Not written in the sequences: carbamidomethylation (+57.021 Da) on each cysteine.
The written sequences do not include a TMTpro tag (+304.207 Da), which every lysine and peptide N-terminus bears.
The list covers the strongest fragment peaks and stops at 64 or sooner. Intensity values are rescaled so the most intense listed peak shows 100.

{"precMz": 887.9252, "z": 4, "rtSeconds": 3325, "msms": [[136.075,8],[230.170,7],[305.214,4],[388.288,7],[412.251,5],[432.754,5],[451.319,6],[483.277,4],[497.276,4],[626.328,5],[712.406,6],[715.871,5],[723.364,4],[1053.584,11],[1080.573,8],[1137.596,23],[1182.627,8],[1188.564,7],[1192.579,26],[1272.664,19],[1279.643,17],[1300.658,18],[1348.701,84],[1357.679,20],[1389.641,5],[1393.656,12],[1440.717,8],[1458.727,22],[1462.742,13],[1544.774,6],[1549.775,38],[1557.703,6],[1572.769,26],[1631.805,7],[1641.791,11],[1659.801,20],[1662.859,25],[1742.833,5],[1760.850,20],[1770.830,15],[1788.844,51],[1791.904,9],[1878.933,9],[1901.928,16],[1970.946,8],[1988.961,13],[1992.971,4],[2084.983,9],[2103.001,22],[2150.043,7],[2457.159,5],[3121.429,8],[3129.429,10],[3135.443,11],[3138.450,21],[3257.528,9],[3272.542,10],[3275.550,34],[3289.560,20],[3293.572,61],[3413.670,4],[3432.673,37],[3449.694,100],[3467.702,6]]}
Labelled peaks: 136.075 is imm. Y; 305.214 is cleaved tag; 412.251 is y4 2+; 451.319 is y1; 497.276 is b6 2+; 626.328 is y8-H3PO4 2+; 712.406 is b4-NH3; 1053.584 is y6; 1080.573 is b7; 1137.596 is b8; 1182.627 is y7; 1272.664 is a9; 1300.658 is b9; 1348.701 is y9-H3PO4; 1357.679 is b10; 1440.717 is b11-H2O; 1458.727 is b11; 1462.742 is y10-H3PO4; 1544.774 is a12; 1549.775 is y11-H3PO4; 1572.769 is b12; 1631.805 is a13; 1641.791 is b13-H2O; 1659.801 is b13; 1662.859 is y12-H3PO4; 1742.833 is y12-H2O; 1760.850 is y12; 1770.830 is b14-H2O; 1788.844 is b14; 1791.904 is y13-H3PO4; 1878.933 is y14-H3PO4; 1901.928 is b15; 1970.946 is b16-H2O; 1988.961 is b16; 1992.971 is y15-H3PO4; 2084.983 is b17-H2O; 2103.001 is b17
Sequences that fit: {"RGPNYTSGYGTNSELSNPS(+79.97)ETESERK": "99%"}
Formula: C133[13C]14H233N38[15N]4O57P; Calculated mass: 3547.6713 Da; Error: +0.1 ppm; Share of listed intensity explained: 57%; Cleavages seen: 16 of 25; Protein match: RNA-binding protein FXR1 (Fxr1, Q61584); Residues: 420-445; Species: Mus musculus; Stretches of unproven order: R1-T6, P18-S19, T21-E22, S23-R25

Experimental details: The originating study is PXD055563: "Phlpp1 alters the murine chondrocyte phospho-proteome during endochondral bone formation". The biological source of the sample is Mus musculus. Recorded for this sample: material: chondrocytes; extract: phosphopeptide enriched (Fe-NTA); fraction: 04. The proteins underwent trypsin digestion. Measurements were performed with Orbitrap Fusion Lumos as the instrument.